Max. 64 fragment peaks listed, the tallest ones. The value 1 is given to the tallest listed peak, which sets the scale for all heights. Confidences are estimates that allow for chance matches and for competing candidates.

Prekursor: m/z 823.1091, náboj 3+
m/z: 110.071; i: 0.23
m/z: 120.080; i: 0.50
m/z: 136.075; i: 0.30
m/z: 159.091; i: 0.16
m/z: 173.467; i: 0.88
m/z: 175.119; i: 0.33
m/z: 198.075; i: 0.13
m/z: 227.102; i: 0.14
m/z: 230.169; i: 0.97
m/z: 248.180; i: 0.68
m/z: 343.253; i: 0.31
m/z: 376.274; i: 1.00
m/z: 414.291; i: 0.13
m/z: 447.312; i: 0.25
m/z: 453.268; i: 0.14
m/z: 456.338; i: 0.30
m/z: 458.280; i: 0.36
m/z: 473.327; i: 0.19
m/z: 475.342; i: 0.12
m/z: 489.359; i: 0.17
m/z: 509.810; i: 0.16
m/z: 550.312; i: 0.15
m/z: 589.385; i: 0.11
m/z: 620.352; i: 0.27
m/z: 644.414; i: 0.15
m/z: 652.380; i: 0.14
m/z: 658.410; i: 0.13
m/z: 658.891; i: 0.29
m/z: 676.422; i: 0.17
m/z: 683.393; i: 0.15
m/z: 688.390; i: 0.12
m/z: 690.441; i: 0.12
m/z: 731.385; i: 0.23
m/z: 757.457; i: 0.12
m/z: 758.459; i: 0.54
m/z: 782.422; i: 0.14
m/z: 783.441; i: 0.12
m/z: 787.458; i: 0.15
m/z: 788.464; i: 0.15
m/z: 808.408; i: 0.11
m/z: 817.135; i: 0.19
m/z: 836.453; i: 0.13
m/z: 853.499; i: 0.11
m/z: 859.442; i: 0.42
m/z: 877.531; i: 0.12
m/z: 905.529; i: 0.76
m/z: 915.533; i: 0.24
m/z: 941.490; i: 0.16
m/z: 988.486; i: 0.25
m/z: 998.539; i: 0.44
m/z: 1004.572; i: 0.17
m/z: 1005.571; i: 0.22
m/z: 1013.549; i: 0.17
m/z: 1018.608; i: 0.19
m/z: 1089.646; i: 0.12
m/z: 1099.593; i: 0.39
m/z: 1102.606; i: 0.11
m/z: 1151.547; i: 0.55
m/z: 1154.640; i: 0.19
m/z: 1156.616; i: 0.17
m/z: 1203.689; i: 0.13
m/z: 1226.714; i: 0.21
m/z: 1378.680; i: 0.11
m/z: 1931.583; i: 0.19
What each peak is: y(1) +R (175.119) | y(6) (731.385) | y(8) +GA (859.442) | y(9) +E (988.486) | y(10) +Y (1151.547) | y(12) +NL (1378.680) | b(4) (644.414) | b(6) +GG (758.459) | b(7) +F (905.529) | b(8) +L (1018.608) | b(9) +A (1089.646) | b(10) +N (1203.689) | a(7) (877.531) | immonium F (120.080) | immonium Y (136.075) | immonium W (159.091) | tag ion (230.169)
Assignment: (tmt)-STIIGGFLANLYEGAGWDVVR
How sure: almost certain
Modifications: a TMT 6/10/11-plex tag on the N-terminus | Molecular formula: C111[13C]4H176N27[15N]O32 | Monoisotopic mass: 2466.3110 Da | Share of listed intensity explained: 35% | Source protein: arginine--tRNA ligase (CTHT_0039930, G0S8Q1) | Neutral mass: 2466.305 Da

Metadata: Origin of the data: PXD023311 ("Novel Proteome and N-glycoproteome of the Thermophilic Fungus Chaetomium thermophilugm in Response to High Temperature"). The sample is from Thermochaetoides thermophila. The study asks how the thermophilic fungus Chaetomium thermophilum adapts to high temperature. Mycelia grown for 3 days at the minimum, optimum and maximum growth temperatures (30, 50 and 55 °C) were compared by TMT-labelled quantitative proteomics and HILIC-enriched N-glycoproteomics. The sample: strain: CGMCC 3.17990; material: mycelium; medium: CCM medium; time: 3 days growth; temperature: 30, 50 and 55 °C mixed in one TMT set; fraction: 9. Cleavage enzyme: trypsin. The mass spectrometer used was Q Exactive Plus, with HCD as the fragmentation method.